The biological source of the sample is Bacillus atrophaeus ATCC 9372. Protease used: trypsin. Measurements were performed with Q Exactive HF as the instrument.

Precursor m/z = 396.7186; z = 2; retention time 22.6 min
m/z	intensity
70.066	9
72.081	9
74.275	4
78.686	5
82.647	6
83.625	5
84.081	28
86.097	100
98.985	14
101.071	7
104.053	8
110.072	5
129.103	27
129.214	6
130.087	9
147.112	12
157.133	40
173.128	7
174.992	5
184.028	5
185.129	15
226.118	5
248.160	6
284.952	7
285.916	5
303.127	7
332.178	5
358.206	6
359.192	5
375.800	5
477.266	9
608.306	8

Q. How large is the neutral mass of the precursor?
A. 791.423 Da [(m/z − 1.00728) × 2].

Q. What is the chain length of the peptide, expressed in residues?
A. 7 amino acid residues.

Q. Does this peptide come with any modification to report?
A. Negative.

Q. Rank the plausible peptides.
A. LAMTQTK
Reliability: 98%

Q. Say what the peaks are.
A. y1 +K (147.112), y2 +T (248.160), y4 +TQ (477.266), y5 +M (608.306), b2 +LA (185.129), y1-H2O (129.103), y1-NH3 (130.087), y3-H2O (358.206), y3-NH3 (359.192), a2 (157.133), imm(K-NH3) (84.081), imm(L/I) (86.097), imm(Q) (101.071), imm(M) (104.053)